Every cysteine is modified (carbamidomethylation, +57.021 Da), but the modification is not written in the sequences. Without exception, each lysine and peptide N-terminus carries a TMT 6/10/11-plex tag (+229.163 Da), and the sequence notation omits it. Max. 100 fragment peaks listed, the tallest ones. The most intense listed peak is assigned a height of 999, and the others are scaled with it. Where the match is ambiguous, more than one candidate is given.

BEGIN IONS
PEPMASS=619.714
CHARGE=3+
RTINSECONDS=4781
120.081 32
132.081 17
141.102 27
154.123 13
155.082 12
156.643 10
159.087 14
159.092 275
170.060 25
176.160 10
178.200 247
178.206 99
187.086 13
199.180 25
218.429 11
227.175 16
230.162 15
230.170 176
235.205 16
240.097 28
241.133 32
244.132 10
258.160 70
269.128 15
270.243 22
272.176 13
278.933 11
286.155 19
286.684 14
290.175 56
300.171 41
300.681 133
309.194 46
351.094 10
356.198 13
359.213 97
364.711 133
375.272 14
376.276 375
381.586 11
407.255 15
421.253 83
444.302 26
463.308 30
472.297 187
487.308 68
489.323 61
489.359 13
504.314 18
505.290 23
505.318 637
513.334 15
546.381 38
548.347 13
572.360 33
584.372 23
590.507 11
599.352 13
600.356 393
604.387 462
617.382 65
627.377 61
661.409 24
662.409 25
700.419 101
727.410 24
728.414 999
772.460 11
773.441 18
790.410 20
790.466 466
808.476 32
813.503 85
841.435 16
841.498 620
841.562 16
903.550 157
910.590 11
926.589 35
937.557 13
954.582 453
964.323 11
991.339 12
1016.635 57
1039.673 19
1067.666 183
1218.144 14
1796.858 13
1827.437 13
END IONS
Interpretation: ELQQILIWVEK
Estimated confidence: 0.99
Mods: only the fixed ones
Molecular formula: C82[13C]8H147N17[15N]2O22
Calculated monoisotopic mass: 1856.1177 Da
Matched intensity: 77%
From protein: Cytochrome P450 4A14 (Cyp4a14, O35728)
Residues whose order the peaks leave open: none
Ion assignments: imm. W 159.09; int IL-CO 199.18; int IL 227.18; cleaved tag 230.17; int WV-CO 258.16; int IW-CO 272.18; int WV 286.16; int IW 300.17; b(1) 359.21; y(1) 376.28; a(2) 444.30; b(2) 472.30; y(2)-H2O 487.31; y(2) 505.32; a(3) 572.36; b(3) 600.36; y(3) 604.39; a(4) 700.42; b(4) 728.41; y(4)-H2O 772.46; y(4)-NH3 773.44; y(4) 790.47; a(5) 813.50; b(5) 841.50; y(5) 903.55; a(6) 926.59; b(6)-NH3 937.56; b(6) 954.58; y(6) 1016.64; a(7) 1039.67; b(7) 1067.67

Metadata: Origin (species): Mus musculus. Sample details: run type: fraction series; material: liver; genotype: Hlcs floxed; time: 24 h fasted; tmt mix: eGFP-injected control and iCre-injected Hlcs liver knockout; fraction: 4. The protease used was trypsin. Instrument and fragmentation method: Orbitrap Fusion Lumos, HCD.